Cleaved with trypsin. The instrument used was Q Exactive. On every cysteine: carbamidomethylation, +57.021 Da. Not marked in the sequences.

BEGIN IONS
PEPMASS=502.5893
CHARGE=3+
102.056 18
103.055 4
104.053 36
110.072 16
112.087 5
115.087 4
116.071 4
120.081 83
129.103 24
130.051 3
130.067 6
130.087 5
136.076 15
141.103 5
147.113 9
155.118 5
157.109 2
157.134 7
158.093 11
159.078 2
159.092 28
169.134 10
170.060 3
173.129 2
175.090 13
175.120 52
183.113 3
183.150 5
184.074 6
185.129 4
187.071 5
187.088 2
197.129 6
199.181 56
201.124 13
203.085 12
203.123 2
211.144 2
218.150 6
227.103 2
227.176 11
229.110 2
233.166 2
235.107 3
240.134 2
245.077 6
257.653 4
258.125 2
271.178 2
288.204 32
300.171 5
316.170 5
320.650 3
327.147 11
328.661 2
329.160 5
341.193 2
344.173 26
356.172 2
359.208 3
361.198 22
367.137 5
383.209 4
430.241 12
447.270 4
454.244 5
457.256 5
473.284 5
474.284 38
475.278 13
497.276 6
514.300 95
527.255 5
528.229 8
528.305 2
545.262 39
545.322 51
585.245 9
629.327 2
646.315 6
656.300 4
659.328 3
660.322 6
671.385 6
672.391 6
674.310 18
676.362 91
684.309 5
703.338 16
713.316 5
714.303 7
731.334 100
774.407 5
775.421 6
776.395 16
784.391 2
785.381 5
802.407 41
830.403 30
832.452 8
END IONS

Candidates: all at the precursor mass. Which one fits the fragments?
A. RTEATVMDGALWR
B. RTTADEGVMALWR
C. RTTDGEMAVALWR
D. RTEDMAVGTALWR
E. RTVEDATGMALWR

Candidate B. Matches (b and y ions) = 4 for A, 13 for B, 5 for C, 4 for D and 6 for E.

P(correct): 0.99
What each peak is: 731.334 -> b7 | 676.362 -> y5 | 175.120 -> y1 | 545.322 -> y4 | 802.407 -> a8 | 545.262 -> b5 | 474.284 -> y3 | 104.053 -> imm M | 830.403 -> b8 | 159.092 -> imm W | 344.173 -> y2-NH3 | 361.198 -> y2 | 674.310 -> b6 | 102.056 -> imm E | 703.338 -> a7 | 175.090 -> int. MA-CO | 203.085 -> int. MA | 430.241 -> b4 | 158.093 -> y1-NH3 | 832.452 -> y7 | 714.303 -> b7-NH3 | 157.134 -> int. AL-CO | 245.077 -> int. DE | 775.421 -> y6 | 646.315 -> a6 | 112.087 -> imm R-NH3 | 316.170 -> int. MAL | 527.255 -> b5-H2O | 713.316 -> b7-H2O | 457.256 -> y3-NH3 | 300.171 -> int. LW | 187.071 -> int. AD | 185.129 -> int. AL | 656.300 -> b6-H2O | 359.208 -> b3 | 659.328 -> y5-NH3 | 157.109 -> y1-H2O | 159.078 -> int. AD-CO | 341.193 -> b3-H2O